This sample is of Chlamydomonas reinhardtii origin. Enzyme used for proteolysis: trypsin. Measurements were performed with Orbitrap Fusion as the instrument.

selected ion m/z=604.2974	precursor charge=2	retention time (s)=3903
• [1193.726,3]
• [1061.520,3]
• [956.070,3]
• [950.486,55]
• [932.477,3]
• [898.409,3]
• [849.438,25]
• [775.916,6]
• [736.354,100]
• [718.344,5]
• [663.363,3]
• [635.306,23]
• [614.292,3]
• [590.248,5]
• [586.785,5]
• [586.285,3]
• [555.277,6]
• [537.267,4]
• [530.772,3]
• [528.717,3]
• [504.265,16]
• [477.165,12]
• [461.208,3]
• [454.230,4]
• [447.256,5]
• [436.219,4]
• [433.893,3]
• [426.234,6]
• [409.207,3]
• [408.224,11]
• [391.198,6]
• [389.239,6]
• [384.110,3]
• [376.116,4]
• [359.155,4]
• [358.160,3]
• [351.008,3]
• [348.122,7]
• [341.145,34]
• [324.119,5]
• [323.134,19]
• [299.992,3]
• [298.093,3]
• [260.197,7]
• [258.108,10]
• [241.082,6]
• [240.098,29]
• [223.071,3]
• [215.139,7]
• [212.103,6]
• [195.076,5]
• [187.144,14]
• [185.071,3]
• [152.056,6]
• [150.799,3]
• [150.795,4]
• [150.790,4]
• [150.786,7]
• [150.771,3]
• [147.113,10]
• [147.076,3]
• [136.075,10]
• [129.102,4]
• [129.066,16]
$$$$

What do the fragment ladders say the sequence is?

Precursor at m/z 604.2974 and 2+, hence neutral mass 1206.580 Da.

y series from the C-terminal end, starting value H2O + H+ (19.018):
y1 147.113: +128.095 = K
y2 260.197: +113.084 = L/I
y3 389.239: +129.042 = E
y4 504.265: +115.026 = D
y5 635.306: +131.041 = M
y6 736.354: +101.048 = T
y7 849.438: +113.084 = L/I
y8 950.486: +101.048 = T
Going from the last y ion to the whole peptide (MH+): 257.10 = a gap consistent with A + W, or E + Q

b series from the N-terminal end, starting value H+ (1.007):
b2 258.108: +257.101 = a gap consistent with A + W, or E + Q
b3 359.155: +101.047 = T

Combined: (257.101 Da)TLTMDELK. These steps give only the mass of each gap. L = Leu or Ile.

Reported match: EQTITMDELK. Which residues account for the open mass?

EQ accounts for the 257.101 gap (calc. 257.101).
Calculated mass 1206.580 Da; observed 1206.580 Da.

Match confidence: 0.99
Annotated peaks: 147.113 y1, 260.197 y2, 389.239 y3, 504.265 y4, 635.306 y5, 736.354 y6, 849.438 y7, 950.486 y8, 258.108 b2, 359.155 b3, 129.102 y1-H2O, 718.344 y6-H2O, 932.477 y8-H2O, 1061.520 y9-NH3, 530.772 y9-H2O 2+, 240.098 b2-H2O, 241.082 b2-NH3, 341.145 b3-H2O, 454.230 b4-H2O, 555.277 b5-H2O, 187.144 internal TI-CO, 215.139 internal TI, 348.122 internal TMD, 358.160 internal DEL, 376.116 internal MDE, 461.208 internal ITMD, 477.165 internal TMDE